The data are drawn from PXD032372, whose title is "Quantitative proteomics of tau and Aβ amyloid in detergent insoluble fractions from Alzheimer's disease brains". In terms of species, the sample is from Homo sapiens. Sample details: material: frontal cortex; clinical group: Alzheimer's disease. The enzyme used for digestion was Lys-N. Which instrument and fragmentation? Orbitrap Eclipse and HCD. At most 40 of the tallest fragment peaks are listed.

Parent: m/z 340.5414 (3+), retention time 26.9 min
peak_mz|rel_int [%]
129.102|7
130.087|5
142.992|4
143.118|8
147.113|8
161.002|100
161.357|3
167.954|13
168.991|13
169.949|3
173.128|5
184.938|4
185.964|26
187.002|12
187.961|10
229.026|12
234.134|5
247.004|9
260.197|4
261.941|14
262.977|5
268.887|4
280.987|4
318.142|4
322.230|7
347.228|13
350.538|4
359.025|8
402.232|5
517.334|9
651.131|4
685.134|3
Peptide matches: {"KVSSTGLSLK": "90%"}
Calculated monoisotopic mass: 1018.6023 Da; Intensity explained: 15%; Backbone bonds with an ion: 5 of 9; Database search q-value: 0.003; Taxon: Homo sapiens; Measured neutral mass: 1018.602 Da; Stretches of unproven order: K1-S4, G6-L7
Annotation:
147.11,y(1)
260.20,y(2)
347.23,y(3)
517.33,y(5)
402.23,b(4)
129.10,y(1)-H2O
130.09,y(1)-NH3